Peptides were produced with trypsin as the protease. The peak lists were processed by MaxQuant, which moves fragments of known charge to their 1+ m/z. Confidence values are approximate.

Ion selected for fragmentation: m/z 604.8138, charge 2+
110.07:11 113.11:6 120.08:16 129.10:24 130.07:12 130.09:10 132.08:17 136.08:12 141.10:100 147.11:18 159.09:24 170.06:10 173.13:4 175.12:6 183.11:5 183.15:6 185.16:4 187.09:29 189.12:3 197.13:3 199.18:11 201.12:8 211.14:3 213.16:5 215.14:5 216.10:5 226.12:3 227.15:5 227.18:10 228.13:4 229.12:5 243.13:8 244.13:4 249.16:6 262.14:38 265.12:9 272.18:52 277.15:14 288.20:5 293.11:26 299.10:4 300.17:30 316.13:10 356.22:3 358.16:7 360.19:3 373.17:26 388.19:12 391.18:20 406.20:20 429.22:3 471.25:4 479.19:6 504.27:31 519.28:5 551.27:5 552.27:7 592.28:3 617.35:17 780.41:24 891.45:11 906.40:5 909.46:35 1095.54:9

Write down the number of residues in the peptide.
Its length is 9 residues.

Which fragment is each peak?
147.11 → y1
262.14 → y2
391.18 → y3
504.27 → y4
617.35 → y5
780.41 → y6
909.46 → y7
1095.54 → y8
300.17 → b2
429.22 → b3
592.28 → b4
129.10 → y1-H2O
130.09 → y1-NH3
244.13 → y2-H2O
373.17 → y3-H2O
891.45 → y7-H2O
272.18 → a2
199.18 → int(LL-CO)
215.14 → int(LE-CO)
227.18 → int(LL)
243.13 → int(LE)
249.16 → int(YL-CO)
265.12 → int(EY-CO)
277.15 → int(YL)
293.11 → int(EY)
316.13 → int(WE)
356.22 → int(LLE)
358.16 → int(LED)
388.19 → int(EYL-H2O)
406.20 → int(EYL)
471.25 → int(LLED)
479.19 → int(WEY)
519.28 → int(EYLL)
136.08 → immonium Y
159.09 → immonium W

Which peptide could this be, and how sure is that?
LWEYLLEDK (99%)